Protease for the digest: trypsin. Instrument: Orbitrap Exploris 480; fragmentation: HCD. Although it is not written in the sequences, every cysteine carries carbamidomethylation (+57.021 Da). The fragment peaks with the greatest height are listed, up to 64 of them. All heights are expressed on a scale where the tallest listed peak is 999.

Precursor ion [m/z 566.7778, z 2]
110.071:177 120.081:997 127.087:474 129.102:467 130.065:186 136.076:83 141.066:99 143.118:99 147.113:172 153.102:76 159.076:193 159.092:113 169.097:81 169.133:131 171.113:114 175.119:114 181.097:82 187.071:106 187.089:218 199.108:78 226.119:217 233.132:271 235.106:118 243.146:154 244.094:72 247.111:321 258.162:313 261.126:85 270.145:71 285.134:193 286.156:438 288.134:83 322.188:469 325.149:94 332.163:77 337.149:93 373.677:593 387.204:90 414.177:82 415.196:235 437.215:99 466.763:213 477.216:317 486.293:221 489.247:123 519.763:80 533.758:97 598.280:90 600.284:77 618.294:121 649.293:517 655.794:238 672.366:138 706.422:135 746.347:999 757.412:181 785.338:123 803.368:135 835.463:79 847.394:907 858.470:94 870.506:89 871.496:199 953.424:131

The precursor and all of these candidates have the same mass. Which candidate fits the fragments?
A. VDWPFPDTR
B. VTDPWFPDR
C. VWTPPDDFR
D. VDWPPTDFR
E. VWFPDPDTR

C

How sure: almost certain
Fragment assignments: 746.347 (y6); 120.081 (Imm-F); 847.394 (y7); 373.677 (y6^2+); 649.293 (y5); 322.188 (y2); 286.156 (b2); 258.162 (a2); 415.196 (y7-H2O^2+); 175.119 (y1); 171.113 (internal-TP-CO); 159.092 (Imm-W); 437.215 (y3); 325.149 (y5^2+); 387.204 (b3); 288.134 (internal-WT); 181.097 (internal-TP-H2O); 199.108 (internal-TP)